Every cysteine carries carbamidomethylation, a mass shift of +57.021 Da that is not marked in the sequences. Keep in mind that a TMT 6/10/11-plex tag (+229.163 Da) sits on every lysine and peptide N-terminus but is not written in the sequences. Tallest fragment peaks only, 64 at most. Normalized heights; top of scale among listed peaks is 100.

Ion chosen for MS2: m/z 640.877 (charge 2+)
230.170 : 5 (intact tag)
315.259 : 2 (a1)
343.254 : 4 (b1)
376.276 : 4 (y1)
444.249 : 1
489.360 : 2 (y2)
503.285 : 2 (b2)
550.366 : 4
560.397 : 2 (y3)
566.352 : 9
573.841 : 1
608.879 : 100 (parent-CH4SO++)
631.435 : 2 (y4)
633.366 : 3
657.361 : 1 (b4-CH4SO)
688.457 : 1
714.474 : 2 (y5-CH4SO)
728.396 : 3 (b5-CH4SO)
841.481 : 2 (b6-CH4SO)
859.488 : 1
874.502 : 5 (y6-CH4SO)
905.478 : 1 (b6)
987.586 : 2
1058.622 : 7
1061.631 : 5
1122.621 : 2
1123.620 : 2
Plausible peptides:
- LCM(+15.99)AALK [90%]
PTMs: oxidation on M3 | Elemental formula: C50[13C]8H103N11[15N]2O14S2 | Monoisotopic mass: 1279.7398 Da | Share of listed intensity explained: 78% | Bonds covered: 6 of 6 | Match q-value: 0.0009 | Neutral mass: 1279.739 Da

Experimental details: Derived from Felis catus. Sample details: material: kidney medulla. Peptides were generated by digestion with trypsin. Spectra from Orbitrap Fusion Lumos.